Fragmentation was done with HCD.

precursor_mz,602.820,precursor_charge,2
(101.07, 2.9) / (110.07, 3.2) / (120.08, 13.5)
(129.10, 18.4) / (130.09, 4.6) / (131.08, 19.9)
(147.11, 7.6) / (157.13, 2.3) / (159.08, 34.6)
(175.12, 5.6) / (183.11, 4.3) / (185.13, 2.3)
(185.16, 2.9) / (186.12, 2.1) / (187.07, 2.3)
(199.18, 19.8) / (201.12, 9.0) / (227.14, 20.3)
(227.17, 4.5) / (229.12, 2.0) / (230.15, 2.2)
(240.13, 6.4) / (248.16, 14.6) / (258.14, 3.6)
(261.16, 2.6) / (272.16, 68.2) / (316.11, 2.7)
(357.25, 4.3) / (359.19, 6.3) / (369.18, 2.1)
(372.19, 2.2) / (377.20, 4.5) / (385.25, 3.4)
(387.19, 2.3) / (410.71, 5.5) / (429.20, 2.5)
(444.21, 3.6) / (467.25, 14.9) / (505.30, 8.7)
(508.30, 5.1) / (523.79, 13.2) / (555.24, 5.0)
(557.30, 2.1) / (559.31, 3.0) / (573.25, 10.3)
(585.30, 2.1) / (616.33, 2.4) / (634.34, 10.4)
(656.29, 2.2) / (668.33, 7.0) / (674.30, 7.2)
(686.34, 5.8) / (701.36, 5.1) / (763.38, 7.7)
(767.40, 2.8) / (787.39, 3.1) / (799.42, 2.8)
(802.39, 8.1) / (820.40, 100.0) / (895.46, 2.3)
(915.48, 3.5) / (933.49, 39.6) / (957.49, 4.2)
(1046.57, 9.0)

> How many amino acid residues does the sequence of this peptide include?
It has 11 residues.

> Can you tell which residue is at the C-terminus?
Lysine, K.

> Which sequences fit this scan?
1. SALIGEEKETK (prob. 90%)

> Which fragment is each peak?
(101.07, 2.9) [n/a] / (110.07, 3.2) [n/a] / (120.08, 13.5) [n/a]
(129.10, 18.4) [y1-H2O+] / (130.09, 4.6) [y1-NH3+] / (131.08, 19.9) [a2+]
(147.11, 7.6) [y1+] / (157.13, 2.3) [int AL-CO] / (159.08, 34.6) [b2+]
(175.12, 5.6) [n/a] / (183.11, 4.3) [n/a] / (185.13, 2.3) [int AL]
(185.16, 2.9) [n/a] / (186.12, 2.1) [n/a] / (187.07, 2.3) [int GE]
(199.18, 19.8) [int LI-CO] / (201.12, 9.0) [n/a] / (227.14, 20.3) [n/a]
(227.17, 4.5) [int LI] / (229.12, 2.0) [n/a] / (230.15, 2.2) [y2-H2O+]
(240.13, 6.4) [int EK-H2O] / (248.16, 14.6) [y2+] / (258.14, 3.6) [int EK]
(261.16, 2.6) [n/a] / (272.16, 68.2) [b3+] / (316.11, 2.7) [int GEE]
(357.25, 4.3) [a4+] / (359.19, 6.3) [y3-H2O+] / (369.18, 2.1) [int EEK-H2O]
(372.19, 2.2) [n/a] / (377.20, 4.5) [y3+] / (385.25, 3.4) [b4+]
(387.19, 2.3) [int EEK] / (410.71, 5.5) [y7++] / (429.20, 2.5) [int IGEE]
(444.21, 3.6) [int GEEK] / (467.25, 14.9) [y8++] / (505.30, 8.7) [y4+]
(508.30, 5.1) [n/a] / (523.79, 13.2) [y9++] / (555.24, 5.0) [n/a]
(557.30, 2.1) [n/a] / (559.31, 3.0) [y10++] / (573.25, 10.3) [n/a]
(585.30, 2.1) [n/a] / (616.33, 2.4) [y5-H2O+] / (634.34, 10.4) [y5+]
(656.29, 2.2) [n/a] / (668.33, 7.0) [n/a] / (674.30, 7.2) [n/a]
(686.34, 5.8) [n/a] / (701.36, 5.1) [n/a] / (763.38, 7.7) [y6+]
(767.40, 2.8) [n/a] / (787.39, 3.1) [n/a] / (799.42, 2.8) [n/a]
(802.39, 8.1) [y7-H2O+] / (820.40, 100.0) [y7+] / (895.46, 2.3) [n/a]
(915.48, 3.5) [y8-H2O+] / (933.49, 39.6) [y8+] / (957.49, 4.2) [b9+]
(1046.57, 9.0) [y9+]